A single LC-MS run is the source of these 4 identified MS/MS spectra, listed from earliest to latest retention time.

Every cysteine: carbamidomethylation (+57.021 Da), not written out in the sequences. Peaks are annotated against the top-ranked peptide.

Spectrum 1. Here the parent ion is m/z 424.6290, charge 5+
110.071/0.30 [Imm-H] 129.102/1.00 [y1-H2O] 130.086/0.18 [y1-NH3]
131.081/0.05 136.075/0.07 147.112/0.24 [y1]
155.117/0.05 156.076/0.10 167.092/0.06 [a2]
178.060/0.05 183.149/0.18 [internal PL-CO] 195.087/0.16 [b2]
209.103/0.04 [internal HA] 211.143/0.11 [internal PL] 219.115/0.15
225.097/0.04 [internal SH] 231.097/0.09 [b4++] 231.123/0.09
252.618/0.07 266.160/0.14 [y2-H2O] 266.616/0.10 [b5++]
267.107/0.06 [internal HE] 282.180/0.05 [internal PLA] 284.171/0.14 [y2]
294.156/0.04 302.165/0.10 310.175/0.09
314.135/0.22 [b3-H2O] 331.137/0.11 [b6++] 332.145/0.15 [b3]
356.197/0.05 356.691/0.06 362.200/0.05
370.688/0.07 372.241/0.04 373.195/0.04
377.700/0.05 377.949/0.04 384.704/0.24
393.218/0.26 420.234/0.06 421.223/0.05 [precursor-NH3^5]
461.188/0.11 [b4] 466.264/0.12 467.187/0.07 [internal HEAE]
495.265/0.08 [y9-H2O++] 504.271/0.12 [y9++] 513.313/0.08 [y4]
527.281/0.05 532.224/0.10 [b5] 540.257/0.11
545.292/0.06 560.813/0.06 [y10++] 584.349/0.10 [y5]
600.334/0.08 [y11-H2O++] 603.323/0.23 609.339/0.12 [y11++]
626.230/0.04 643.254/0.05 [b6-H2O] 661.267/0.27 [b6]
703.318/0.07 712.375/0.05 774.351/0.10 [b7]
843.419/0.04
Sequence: GHHEAEIKPLAQSHATKHK
Conf.: 99%
Also possible: nothing close
Protein's organism: Homo sapiens
Neutral mass: 2118.109 Da

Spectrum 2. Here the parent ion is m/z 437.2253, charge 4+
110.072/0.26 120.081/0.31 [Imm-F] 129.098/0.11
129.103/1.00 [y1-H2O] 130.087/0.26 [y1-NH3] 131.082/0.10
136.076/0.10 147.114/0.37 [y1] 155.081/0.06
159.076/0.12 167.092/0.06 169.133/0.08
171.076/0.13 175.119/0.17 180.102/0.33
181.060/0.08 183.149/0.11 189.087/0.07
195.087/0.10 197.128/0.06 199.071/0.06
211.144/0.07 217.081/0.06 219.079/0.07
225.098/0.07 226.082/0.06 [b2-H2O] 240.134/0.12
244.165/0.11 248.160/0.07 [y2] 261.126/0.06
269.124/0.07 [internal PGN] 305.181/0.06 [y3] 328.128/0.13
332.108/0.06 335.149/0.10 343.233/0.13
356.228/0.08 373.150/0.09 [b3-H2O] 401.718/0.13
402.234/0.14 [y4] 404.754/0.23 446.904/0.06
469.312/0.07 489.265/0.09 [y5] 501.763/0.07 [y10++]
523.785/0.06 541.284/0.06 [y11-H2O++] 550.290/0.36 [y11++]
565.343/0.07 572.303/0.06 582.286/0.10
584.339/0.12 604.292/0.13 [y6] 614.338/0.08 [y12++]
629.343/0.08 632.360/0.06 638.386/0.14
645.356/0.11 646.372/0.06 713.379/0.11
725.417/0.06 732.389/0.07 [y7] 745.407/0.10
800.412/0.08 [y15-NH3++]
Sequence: ENFQKPGNVKN[+0.9840]SPGTK
Conf.: 99%
Also possible: nothing close
Protein's organism: Homo sapiens
Neutral mass: 1744.872 Da

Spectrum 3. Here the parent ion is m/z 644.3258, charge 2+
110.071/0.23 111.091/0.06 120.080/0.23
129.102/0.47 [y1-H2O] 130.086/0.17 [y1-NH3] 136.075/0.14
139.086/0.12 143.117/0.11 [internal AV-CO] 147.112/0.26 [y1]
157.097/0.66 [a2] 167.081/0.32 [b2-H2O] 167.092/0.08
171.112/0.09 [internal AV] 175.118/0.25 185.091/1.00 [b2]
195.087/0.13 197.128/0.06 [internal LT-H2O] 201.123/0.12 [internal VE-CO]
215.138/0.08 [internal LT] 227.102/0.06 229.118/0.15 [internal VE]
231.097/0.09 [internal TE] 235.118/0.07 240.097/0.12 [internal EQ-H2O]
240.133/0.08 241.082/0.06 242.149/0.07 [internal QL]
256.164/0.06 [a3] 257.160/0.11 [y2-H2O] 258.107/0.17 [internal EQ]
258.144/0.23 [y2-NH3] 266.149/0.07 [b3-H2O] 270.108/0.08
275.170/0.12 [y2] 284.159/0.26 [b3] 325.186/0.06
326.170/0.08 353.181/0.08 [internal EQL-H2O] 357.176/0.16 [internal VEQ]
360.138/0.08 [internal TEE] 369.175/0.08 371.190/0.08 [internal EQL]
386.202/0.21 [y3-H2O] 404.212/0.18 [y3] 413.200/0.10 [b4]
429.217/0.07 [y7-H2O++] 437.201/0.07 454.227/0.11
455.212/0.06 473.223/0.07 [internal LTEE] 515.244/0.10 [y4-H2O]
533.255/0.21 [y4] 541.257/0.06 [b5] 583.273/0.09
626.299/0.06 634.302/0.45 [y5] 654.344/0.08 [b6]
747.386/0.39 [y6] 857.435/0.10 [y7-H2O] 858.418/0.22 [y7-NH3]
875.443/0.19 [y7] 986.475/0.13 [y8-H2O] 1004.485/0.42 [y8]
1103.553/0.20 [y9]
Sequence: [+42.0106]-AAVEQLTEEQK
Conf.: 99%
Also possible: nothing close
Protein's organism: Homo sapiens
Neutral mass: 1286.637 Da

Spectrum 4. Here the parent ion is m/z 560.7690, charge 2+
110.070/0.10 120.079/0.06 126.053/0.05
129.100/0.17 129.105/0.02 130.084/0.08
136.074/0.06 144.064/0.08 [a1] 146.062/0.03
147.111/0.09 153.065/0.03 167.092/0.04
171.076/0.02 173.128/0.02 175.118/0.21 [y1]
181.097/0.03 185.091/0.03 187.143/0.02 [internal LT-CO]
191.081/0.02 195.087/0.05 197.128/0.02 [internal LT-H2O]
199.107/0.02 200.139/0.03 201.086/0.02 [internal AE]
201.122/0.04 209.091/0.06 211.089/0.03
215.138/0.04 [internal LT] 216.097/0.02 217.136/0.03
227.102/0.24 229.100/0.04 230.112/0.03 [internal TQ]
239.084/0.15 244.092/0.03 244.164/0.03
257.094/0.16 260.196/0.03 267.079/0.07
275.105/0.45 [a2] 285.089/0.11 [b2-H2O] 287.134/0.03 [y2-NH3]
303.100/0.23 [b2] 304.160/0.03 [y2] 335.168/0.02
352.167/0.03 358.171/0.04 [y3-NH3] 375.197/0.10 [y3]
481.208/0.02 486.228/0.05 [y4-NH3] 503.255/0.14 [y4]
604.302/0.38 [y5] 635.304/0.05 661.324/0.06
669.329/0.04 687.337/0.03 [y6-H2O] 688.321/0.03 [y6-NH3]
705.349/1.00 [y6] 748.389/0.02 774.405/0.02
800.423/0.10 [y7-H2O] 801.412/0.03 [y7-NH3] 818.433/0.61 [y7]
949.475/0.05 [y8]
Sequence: [+42.0106]-EMLTTQAER
Conf.: 99%
Also possible: nothing close
Protein's organism: Homo sapiens
Neutral mass: 1119.523 Da

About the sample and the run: The sample was prepared from Homo sapiens. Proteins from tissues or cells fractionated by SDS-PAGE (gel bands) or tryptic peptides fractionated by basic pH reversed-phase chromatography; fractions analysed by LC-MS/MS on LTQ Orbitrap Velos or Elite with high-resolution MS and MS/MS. Experimental condition: clinical group: histologically normal; time: adult; material: heart; extract: SDS-PAGE gel protein fractionation; method: gel fractionation, LTQ Orbitrap Elite; fraction: 19. The protein sample was treated with trypsin for digestion. The peptide ions were fragmented by HCD.